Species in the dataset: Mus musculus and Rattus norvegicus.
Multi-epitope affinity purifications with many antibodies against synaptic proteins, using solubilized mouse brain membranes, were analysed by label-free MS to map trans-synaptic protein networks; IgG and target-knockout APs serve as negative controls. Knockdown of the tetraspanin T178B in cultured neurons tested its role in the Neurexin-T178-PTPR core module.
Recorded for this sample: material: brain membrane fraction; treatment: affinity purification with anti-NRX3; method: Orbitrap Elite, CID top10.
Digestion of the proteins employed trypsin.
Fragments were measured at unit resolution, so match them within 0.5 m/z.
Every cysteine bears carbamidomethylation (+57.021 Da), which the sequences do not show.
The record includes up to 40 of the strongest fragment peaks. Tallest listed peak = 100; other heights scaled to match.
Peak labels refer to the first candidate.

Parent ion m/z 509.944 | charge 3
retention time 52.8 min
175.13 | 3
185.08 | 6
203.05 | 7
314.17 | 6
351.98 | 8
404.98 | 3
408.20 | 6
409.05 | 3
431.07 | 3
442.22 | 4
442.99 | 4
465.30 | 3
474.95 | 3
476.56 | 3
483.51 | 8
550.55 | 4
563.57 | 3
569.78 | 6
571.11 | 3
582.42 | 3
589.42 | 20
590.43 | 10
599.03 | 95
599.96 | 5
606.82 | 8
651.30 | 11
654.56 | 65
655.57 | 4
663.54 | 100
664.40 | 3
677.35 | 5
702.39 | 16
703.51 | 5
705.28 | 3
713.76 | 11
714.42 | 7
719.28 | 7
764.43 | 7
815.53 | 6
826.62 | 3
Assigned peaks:
* 606.82 = y11^2+
* 663.54 = y12^2+ +I
* 713.76 = y13^2+ +T
* 203.05 = b2 +TT
* 465.30 = b8^2+
* 314.17 = y3-NH3
* 654.56 = y12-H2O^2+
* 175.13 = a2
* 599.03 = y6 or b11^2+
Top candidate: TTICNLILGNPPSK 0.90; else TTEPNGLILFTHGK 0.05
More than one peptide fits the precursor and some of the fragments.
Modified residues: only the fixed ones | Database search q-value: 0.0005 | Organism: Rattus norvegicus | Neutral mass: 1526.810 Da